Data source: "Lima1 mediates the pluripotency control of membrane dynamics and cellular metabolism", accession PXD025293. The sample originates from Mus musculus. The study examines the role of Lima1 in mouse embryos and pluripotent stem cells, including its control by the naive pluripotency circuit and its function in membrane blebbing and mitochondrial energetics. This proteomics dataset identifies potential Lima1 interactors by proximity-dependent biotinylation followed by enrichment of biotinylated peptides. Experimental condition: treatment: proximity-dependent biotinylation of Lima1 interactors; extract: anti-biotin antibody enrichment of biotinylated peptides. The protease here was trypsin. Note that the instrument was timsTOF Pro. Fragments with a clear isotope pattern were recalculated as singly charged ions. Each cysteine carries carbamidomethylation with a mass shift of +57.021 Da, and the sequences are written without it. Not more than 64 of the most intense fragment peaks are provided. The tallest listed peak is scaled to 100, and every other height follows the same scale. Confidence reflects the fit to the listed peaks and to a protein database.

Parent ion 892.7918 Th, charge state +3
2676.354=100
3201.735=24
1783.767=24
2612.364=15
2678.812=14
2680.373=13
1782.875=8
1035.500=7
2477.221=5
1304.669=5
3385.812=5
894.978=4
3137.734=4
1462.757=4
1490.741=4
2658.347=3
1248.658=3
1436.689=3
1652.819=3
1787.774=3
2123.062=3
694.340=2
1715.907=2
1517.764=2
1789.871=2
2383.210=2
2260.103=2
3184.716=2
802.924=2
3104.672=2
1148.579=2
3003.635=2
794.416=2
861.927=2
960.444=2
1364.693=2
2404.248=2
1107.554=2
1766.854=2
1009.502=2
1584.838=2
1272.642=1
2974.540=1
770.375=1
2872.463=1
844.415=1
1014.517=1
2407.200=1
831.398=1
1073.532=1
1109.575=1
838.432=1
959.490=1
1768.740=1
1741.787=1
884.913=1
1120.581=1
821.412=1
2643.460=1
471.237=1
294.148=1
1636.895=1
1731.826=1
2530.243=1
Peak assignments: y2 = 294.148, y6 = 694.340, b7 = 770.375, y7 = 831.398, y8 = 960.444, b10 = 1035.500, y9 = 1073.532, a11 = 1120.581, b11 = 1148.579, b13 = 1304.669, a14 = 1462.757, b14 = 1490.741, y19 = 2123.062, y20 = 2260.103, b22 = 2383.210, y21 = 2407.200, b23 = 2530.243, p = 2676.354
Suggested sequence: VVAFHESGHALVGWLLEHTEAVM[Oxidation]K
Estimated confidence: probable, 90%
Modified residues: oxidation on M23
Calculated mass: 2675.3530 Da
Precursor mass error: +0.2 ppm
From protein: Mitochondrial inner membrane m-AAA protease component paraplegin (Spg7, Q3ULF4)
Species: Mus musculus
Measured neutral mass: 2675.354 Da
Order taken from the database: V1-A3, E6-S7, G8-A10, V12-G13, T19-V22